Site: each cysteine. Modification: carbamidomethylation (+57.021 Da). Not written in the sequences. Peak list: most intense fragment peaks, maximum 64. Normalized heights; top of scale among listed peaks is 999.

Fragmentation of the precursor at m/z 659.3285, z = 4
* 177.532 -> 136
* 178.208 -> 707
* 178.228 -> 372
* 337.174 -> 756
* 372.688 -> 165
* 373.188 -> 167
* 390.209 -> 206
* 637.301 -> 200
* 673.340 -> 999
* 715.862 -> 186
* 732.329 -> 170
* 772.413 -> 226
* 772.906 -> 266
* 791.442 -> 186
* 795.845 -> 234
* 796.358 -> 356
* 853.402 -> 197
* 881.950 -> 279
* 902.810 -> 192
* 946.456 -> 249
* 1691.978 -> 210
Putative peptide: MHVK(gg)SEASLHPVLMSEAPWNTR
P(correct): 0.60
Competing matches: none found
Observed mass: 2633.285 Da
Explained peaks: 337.174 y5++, 372.688 y6++, 390.209 y3, 673.340 y5, 715.862 b12++

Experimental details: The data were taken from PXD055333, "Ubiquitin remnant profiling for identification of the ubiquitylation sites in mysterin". The sample was sourced from Homo sapiens. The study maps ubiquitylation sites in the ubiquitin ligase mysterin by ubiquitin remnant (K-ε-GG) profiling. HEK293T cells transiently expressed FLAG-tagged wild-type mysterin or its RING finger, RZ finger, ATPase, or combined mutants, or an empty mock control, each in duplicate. Recorded for this sample: strain: HEK293T; material: cells; genotype: mysterin RZ finger mutant (H4509A) overexpression; extract: K-ε-GG ubiquitin remnant peptide enrichment. The protease used was trypsin. The fragmentation method was HCD, and the measurements were made on Orbitrap Fusion Lumos.